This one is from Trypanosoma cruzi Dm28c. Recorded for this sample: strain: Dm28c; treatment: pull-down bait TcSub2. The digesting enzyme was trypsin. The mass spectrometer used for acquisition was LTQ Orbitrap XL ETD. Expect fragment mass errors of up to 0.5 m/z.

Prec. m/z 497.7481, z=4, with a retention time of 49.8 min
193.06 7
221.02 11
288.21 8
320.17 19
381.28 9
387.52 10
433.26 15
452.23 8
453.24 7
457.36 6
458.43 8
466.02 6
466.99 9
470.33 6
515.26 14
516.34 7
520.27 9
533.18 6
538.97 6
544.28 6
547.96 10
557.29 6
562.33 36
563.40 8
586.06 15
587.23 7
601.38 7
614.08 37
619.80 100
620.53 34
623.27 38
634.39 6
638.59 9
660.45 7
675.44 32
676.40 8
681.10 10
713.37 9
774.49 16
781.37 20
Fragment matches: y17+++ 619.80, y11++ 623.27, y7 781.37, y16+++ 586.06, y5-H2O or b14+++ 515.26, y12++ 681.10, b10++ 547.96, b12+++ 452.23, y5 533.18, b5 557.29, y6 634.39, b9-H2O++ 470.33
Peptide call: MTRPAADVDHLFTSAMPK
Probability: 99%
PTMs: none
Calculated monoisotopic mass: 1986.9656 Da
Precursor error: -1.1 ppm
Intensity explained: 40%
Bonds covered: 9 of 17
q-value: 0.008